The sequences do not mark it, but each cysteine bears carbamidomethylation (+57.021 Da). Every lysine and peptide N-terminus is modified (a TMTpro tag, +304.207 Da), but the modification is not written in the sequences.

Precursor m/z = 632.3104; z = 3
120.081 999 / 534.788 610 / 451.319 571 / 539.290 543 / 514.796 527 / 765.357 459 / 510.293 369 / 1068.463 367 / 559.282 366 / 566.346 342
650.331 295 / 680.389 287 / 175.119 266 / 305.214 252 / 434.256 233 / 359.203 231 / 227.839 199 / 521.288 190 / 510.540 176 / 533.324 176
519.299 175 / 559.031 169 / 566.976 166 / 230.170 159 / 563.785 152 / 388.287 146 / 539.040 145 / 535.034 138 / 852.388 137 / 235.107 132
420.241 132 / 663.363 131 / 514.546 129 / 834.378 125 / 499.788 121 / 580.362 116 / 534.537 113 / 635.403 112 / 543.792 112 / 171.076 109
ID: ESEDSTDFNDK
Assignment confidence: high, 99%
Alternatives: none close
Chemical formula: C67[13C]14H125N15[15N]4O32 | Explained intensity: 43% | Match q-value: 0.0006 | Precursor neutral mass: 1893.909 Da
Peak assignments: imm. F = 120.081; intact tag = 305.214; b1 = 434.256; y1 = 451.319; b2 = 521.288; y2 = 566.346; b3 = 650.331; y3-NH3 = 663.363; y3 = 680.389; b4 = 765.357; b5-H2O = 834.378; b5 = 852.388; b7 = 1068.463

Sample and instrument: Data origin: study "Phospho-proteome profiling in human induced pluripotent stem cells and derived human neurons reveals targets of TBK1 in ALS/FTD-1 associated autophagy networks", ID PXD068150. Taxon: Homo sapiens. Proteins were digested with trypsin. Peptides were fragmented with HCD.